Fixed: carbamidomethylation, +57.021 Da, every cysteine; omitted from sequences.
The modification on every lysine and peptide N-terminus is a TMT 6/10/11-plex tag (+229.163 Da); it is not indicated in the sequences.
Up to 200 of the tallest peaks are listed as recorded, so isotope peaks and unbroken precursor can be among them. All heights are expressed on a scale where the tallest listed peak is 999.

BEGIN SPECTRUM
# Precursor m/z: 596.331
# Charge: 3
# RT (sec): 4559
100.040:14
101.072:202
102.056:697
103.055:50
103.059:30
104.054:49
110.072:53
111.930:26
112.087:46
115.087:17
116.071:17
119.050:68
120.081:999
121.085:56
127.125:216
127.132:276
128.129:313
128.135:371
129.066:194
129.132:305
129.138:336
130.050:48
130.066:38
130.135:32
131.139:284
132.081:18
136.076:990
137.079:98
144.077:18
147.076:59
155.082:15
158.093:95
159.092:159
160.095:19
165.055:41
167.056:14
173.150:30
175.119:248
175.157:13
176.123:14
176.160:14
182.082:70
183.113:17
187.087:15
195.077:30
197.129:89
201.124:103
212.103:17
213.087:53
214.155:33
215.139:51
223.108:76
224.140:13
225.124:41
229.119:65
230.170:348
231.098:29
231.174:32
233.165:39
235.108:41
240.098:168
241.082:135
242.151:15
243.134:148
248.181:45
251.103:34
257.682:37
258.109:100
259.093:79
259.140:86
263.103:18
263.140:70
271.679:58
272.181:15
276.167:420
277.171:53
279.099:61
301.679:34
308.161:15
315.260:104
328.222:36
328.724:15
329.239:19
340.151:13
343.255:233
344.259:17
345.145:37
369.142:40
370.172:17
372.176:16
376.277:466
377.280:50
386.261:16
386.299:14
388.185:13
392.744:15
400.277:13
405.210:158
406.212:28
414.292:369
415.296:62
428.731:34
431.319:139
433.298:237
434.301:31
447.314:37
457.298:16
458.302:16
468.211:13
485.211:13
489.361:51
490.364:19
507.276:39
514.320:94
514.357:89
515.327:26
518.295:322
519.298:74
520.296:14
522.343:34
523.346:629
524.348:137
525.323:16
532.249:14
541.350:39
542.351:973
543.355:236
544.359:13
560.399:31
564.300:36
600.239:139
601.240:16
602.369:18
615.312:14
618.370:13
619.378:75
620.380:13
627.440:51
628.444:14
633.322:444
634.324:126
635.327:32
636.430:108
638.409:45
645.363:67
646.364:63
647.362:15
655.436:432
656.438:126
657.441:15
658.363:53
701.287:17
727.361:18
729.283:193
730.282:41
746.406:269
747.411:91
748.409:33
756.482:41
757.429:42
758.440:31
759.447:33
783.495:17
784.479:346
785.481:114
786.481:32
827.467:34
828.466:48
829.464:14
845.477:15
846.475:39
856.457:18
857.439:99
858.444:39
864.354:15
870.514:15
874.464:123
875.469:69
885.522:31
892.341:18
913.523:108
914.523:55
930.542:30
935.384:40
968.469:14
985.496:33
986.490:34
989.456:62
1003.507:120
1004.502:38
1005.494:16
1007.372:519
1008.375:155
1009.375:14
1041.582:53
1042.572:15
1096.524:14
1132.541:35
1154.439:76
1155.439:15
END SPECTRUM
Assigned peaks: 175.12 is y1 +R; 276.17 is y2 +T; 405.21 is y3 +E; 518.30 is y4 +I; 633.32 is y5 +D; 746.41 is y6 +L; 874.46 is y7 +Q; 1003.51 is y8 +E; 1132.54 is y9 +E; 343.26 is b1 +I; 414.29 is b2 +A; 542.35 is b3 +Q; 655.44 is b4 +L; 784.48 is b5 +E; 913.52 is b6 +E; 1041.58 is b7 +Q; 158.09 is y1-NH3; 259.14 is y2-NH3; 388.19 is y3-NH3; 615.31 is y5-H2O; 308.16 is y5-H2O 2+; 856.46 is y7-H2O; 857.44 is y7-NH3; 428.73 is y7-H2O 2+; 985.50 is y8-H2O; 986.49 is y8-NH3; 525.32 is b3-NH3; 638.41 is b4-NH3; 315.26 is a1; 386.30 is a2; 514.36 is a3; 627.44 is a4; 756.48 is a5; 885.52 is a6; 372.18 is int. LEE; 101.07 is immonium Q; 102.06 is immonium E; 112.09 is immonium R-NH3; 230.17 is intact tag; 127.13 is tag reporter; 127.13 is tag reporter; 128.13 is tag reporter; 128.14 is tag reporter; 129.13 is tag reporter; 129.14 is tag reporter; 130.14 is tag reporter; 131.14 is tag reporter; 103.06 is immonium E isotope; 176.12 is y1 isotope; 231.17 is intact tag isotope; 277.17 is y2 isotope; 344.26 is b1 isotope; 406.21 is y3 isotope; 415.30 is b2 isotope; 519.30 is y4 isotope; 543.36 is b3 isotope; 544.36 is b3 2nd isotope; 628.44 is a4 isotope; 634.32 is y5 isotope; 635.33 is y5 2nd isotope; 656.44 is b4 isotope; 657.44 is b4 2nd isotope; 747.41 is y6 isotope; 748.41 is y6 2nd isotope; 785.48 is b5 isotope; 786.48 is b5 2nd isotope; 858.44 is y7-NH3 isotope; 875.47 is y7 isotope; 914.52 is b6 isotope; 1004.50 is y8 isotope
Candidate sequences:
#1 IAQLEEQLDIETR (secure)
Chemical formula: C74[13C]4H132N19[15N]O27
Calculated monoisotopic mass: 1785.9675 Da
Share of listed intensity explained: 52%
Bond coverage: 12 of 12
Protein match: Myosin-9 (MYH9, A0A669EBV6)

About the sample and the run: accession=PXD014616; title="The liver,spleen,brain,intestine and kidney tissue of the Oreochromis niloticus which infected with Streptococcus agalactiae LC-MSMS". The analysed material came from Oreochromis niloticus niloticus. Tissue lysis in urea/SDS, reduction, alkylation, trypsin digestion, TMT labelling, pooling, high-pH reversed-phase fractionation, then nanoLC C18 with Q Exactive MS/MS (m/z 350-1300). Sample conditions: fraction: 5. Proteins were digested with trypsin. Instrument: Q Exactive (fragmentation by HCD).